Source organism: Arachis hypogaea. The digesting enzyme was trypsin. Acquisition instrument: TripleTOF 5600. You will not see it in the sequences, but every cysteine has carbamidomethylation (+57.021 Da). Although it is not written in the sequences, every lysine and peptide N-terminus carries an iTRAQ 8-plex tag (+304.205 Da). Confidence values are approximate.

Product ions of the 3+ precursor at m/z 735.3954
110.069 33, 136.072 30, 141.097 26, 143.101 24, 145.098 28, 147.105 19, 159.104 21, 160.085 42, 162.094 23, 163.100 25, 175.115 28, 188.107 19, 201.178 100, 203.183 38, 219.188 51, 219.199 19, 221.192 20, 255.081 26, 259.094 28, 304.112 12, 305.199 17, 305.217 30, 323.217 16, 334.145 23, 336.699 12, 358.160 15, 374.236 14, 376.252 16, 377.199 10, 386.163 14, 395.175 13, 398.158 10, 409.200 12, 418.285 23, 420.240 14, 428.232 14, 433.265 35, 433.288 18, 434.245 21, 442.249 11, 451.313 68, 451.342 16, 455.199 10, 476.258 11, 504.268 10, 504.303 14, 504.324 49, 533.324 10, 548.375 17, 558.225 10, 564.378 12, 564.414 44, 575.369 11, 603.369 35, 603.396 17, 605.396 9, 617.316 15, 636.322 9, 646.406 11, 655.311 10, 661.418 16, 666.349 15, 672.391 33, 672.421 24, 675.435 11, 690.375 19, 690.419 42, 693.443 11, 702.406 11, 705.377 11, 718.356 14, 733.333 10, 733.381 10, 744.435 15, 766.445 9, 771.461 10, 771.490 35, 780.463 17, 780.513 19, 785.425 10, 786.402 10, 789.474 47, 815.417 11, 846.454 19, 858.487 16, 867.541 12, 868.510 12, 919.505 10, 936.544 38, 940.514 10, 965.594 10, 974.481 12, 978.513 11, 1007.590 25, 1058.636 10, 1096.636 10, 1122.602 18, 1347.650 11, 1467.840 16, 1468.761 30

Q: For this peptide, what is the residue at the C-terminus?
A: Lysine (K)

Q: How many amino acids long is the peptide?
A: Residue count: 15.

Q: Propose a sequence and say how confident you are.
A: QAVSVFADSQSSEIK
Confidence: very high
Lower-ranked matches: none found

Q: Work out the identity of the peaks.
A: 304.112 is internal SSE | 433.265 is b1 | 451.313 is y1 | 504.303 is b2 | 575.369 is a3 | 603.369 is b3 | 672.391 is b4-H2O | 675.435 is y3-H2O | 690.419 is b4 | 693.443 is y3 | 771.461 is b5-H2O | 780.463 is y4 | 789.474 is b5 | 919.505 is b6-NH3 | 936.544 is b6 | 1007.590 is b7 | 1122.602 is b8

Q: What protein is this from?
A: Beta-adaptin-like protein (Ahy_A10g048123, A0A445B4A4), residues 596 to 610 (not unique: other genes encoding it, 1).